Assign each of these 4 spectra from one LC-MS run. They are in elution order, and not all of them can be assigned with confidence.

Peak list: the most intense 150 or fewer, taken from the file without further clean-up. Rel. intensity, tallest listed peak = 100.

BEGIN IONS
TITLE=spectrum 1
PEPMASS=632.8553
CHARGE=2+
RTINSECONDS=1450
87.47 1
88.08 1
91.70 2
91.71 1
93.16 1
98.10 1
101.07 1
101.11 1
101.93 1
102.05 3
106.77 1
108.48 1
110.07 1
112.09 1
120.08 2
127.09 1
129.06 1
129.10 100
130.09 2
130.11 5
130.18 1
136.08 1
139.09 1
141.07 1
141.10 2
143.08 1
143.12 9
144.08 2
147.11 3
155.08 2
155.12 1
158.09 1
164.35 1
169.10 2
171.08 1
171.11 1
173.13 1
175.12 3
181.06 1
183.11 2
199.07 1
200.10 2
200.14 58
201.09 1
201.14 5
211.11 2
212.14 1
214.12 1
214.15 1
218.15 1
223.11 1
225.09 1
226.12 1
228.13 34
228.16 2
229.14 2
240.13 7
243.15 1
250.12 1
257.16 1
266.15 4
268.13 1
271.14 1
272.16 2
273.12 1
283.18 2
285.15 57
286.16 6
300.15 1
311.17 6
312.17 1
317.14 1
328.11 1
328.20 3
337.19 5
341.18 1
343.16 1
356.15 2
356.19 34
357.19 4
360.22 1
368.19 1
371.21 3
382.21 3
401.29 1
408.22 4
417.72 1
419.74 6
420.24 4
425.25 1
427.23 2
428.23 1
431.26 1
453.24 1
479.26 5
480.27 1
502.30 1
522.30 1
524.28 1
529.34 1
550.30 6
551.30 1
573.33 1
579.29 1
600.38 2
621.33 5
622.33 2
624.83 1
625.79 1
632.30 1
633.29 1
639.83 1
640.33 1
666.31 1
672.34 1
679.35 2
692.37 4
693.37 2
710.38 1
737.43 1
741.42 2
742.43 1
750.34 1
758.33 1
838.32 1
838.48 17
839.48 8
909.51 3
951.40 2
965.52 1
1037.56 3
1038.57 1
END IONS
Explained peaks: 147.11 = y1 +K, 218.15 = y2 +A, 360.22 = y4 +AA, 431.26 = y5 +A, 502.30 = y6 +A, 573.33 = y7 +A, 741.42 = y9 +PA, 371.21 = y9++, 838.48 = y10 +P, 419.74 = y10++, 909.51 = y11 +A, 1037.56 = y13 +GA, 228.13 = b2 +[+57.0215]-VA, 285.15 = b3 +G, 356.19 = b4 +A, 427.23 = b5 +A, 524.28 = b6 +P, 621.33 = b7 +P, 692.37 = b8 +A, 130.09 = y1-NH3, 272.16 = y3-NH3, 129.10 = a1, 200.14 = a2, 257.16 = a3, 328.20 = a4, 101.07 = int AG-CO, 129.06 = int AG, 141.10 = int AP-CO, 143.08 = int AA, 169.10 = int AP, 200.10 = int AGA, 214.12 = int AAA, 240.13 = int AAP, 266.15 = int APP, 271.14 = int AGAA, 311.17 = int PAAA, 337.19 = int AAPP, 382.21 = int PAAAA, 408.22 = int PPAAA, 453.24 = int PAAAAA, 479.26 = int PPAAAA, 101.11 = immonium K, 130.11 = a1 isotope, 201.14 = a2 isotope, 229.14 = b2 isotope, 286.16 = b3 isotope, 357.19 = b4 isotope, 420.24 = y10++ isotope, 428.23 = b5 isotope, 480.27 = int PPAAAA isotope, 622.33 = b7 isotope, 693.37 = b8 isotope, 742.43 = y9 isotope, 839.48 = y10 isotope, 1038.57 = y13 isotope
Potential peptides: {"[+57.0215]-VAGAAPPAAAAAAAK": "75%", "something unlisted": "25%"}

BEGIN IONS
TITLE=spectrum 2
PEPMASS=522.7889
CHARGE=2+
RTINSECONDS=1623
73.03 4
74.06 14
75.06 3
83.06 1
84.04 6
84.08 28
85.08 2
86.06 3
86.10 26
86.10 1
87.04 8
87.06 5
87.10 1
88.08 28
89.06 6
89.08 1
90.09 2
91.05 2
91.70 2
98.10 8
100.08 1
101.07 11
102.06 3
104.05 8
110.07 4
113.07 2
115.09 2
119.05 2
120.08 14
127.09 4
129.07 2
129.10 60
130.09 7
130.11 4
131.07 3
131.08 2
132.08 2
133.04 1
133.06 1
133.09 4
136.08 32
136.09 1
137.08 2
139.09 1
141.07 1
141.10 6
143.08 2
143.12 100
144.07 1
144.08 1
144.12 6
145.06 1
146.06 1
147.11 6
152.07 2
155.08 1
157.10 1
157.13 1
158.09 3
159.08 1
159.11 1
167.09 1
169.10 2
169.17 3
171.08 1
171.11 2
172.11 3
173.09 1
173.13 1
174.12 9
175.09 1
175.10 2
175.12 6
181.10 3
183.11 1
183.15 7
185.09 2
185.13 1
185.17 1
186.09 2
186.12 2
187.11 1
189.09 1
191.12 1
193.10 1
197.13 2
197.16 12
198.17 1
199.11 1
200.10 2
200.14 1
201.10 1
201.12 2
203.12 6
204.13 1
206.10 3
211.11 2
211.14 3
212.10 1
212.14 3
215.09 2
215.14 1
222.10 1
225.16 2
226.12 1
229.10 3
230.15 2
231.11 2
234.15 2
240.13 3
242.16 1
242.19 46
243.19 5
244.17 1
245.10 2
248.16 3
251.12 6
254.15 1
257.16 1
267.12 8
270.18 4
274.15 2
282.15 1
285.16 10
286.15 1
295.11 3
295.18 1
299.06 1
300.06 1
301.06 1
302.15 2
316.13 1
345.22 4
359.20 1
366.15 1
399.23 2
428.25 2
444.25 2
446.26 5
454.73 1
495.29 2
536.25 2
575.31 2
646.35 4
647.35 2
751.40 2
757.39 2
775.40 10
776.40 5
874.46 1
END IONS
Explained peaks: 175.12 = y1 +R, 345.22 = y3 +GL, 575.31 = y5 +TE, 646.35 = y6 +A, 775.40 = y7 +E, 874.46 = y8 +V, 171.11 = b1 +[+57.0215]-L, 270.18 = b2 +V, 399.23 = b3 +E, 757.39 = b7, 158.09 = y1-NH3, 143.12 = a1, 242.19 = a2, 74.06 = immonium T, 84.04 = immonium E-H2O, 86.10 = immonium L/I, 102.06 = immonium E, 144.12 = a1 isotope, 243.19 = a2 isotope, 647.35 = y6 isotope, 776.40 = y7 isotope
Potential peptides: {"[+57.0215]-LVEATEGLR": "70%", "something unlisted": "30%"}

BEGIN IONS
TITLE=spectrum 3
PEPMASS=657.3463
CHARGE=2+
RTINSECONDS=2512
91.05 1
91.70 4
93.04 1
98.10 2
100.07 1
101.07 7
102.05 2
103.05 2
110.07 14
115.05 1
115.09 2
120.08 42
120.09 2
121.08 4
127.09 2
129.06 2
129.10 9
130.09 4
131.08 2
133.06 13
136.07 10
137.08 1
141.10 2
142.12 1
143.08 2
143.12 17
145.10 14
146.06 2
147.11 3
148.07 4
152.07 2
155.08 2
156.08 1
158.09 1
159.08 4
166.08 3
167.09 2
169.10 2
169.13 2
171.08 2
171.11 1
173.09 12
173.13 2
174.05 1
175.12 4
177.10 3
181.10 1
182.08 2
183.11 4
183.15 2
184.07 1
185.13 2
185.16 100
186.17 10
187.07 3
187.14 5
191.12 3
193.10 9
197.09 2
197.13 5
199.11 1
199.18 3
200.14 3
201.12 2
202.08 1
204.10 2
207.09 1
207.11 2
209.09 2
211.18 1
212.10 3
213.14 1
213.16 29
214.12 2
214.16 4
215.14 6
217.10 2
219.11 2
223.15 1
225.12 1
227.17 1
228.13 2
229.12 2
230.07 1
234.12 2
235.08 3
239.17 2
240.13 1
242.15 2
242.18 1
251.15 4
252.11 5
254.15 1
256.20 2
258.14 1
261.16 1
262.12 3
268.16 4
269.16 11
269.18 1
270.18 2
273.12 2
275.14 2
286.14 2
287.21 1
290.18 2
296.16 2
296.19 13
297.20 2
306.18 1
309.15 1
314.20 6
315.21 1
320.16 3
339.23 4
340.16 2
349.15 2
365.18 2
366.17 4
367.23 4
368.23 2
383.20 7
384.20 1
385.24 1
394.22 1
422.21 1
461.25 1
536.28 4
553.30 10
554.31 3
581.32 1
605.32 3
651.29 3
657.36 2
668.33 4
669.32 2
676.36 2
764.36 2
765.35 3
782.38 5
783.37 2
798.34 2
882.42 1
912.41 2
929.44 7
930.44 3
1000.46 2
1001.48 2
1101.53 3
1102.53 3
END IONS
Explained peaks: 269.16 = y2 +HL, 383.20 = y3 +N, 553.30 = y5 +GL, 668.33 = y6 +D, 782.38 = y7 +N, 929.44 = y8 +F, 1000.46 = y9 +A, 1101.53 = y10 +T, 213.16 = b2 +VI, 314.20 = b3 +T, 385.24 = b4 +A, 251.15 = y2-H2O, 366.17 = y3-NH3, 536.28 = y5-NH3, 764.36 = y7-H2O, 765.35 = y7-NH3, 912.41 = y8-NH3, 296.19 = b3-H2O, 367.23 = b4-H2O, 185.16 = a2, 143.12 = int GL-CO, 145.10 = int TA-CO, 155.08 = int TA-H2O, 171.11 = int GL, 173.09 = int TA, 187.14 = int IT-CO, 191.12 = int AF-CO, 197.13 = int IT-H2O, 200.14 = int LN-CO, 202.08 = int ND-CO, 215.14 = int IT, 219.11 = int AF, 228.13 = int LN, 230.07 = int ND, 234.12 = int FN-CO, 252.11 = int NH, 262.12 = int FN, 286.14 = int DGL, 320.16 = int TAF, 422.21 = int GLNH, 110.07 = immonium H, 120.08 = immonium F, 121.08 = immonium F isotope, 186.17 = a2 isotope, 214.16 = b2 isotope, 297.20 = b3-H2O isotope, 315.21 = b3 isotope, 368.23 = b4-H2O isotope, 384.20 = y3 isotope, 554.31 = y5 isotope, 930.44 = y8 isotope, 1102.53 = y10 isotope
Potential peptides: {"VITAFNDGLNHL": "99%"}

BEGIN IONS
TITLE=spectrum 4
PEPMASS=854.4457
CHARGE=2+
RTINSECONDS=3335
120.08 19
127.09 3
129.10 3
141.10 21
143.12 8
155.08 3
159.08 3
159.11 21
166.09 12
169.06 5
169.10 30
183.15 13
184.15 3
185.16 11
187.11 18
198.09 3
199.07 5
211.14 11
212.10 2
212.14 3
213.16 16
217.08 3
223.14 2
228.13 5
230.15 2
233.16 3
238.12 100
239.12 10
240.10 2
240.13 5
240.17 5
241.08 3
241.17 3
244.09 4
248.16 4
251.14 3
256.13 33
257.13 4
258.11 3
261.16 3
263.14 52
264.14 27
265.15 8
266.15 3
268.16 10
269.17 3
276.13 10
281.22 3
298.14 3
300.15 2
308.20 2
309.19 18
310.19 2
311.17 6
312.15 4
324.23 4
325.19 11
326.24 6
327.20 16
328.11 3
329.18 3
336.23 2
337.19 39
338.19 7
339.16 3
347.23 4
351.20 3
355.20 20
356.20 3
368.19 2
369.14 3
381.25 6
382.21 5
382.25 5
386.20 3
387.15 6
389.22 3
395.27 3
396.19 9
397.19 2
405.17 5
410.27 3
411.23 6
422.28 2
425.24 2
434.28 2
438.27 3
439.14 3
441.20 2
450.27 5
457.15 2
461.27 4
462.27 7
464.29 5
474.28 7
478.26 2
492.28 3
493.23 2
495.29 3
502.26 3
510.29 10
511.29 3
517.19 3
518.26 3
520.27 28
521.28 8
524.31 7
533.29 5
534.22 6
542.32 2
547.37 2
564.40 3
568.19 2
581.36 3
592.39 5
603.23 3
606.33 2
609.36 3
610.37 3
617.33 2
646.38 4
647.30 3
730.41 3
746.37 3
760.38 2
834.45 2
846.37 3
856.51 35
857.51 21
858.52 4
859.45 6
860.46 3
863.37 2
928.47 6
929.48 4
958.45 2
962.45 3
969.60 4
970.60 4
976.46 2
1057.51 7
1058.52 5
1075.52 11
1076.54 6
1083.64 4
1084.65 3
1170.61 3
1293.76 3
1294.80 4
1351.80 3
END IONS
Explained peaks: 166.09 = y1 +F, 265.15 = y2 +V, 520.27 = y5 +PAS, 213.16 = b2 +VL, 326.24 = b3 +I, 730.41 = b6 +FQE, 859.45 = b7 +E, 1075.52 = b9 +SE, 502.26 = y5-H2O, 928.47 = b8-H2O, 1057.51 = b9-H2O, 1170.61 = b10-H2O, 185.16 = a2, 120.08 = immonium F, 521.28 = y5 isotope, 929.48 = b8-H2O isotope, 1058.52 = b9-H2O isotope
Potential peptides: {"VLIFQEESEIPASVF": "99%"}

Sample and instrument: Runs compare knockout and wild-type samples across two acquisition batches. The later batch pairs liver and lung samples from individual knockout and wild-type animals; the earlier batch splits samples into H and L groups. The protease used was trypsin. Fragmented using HCD.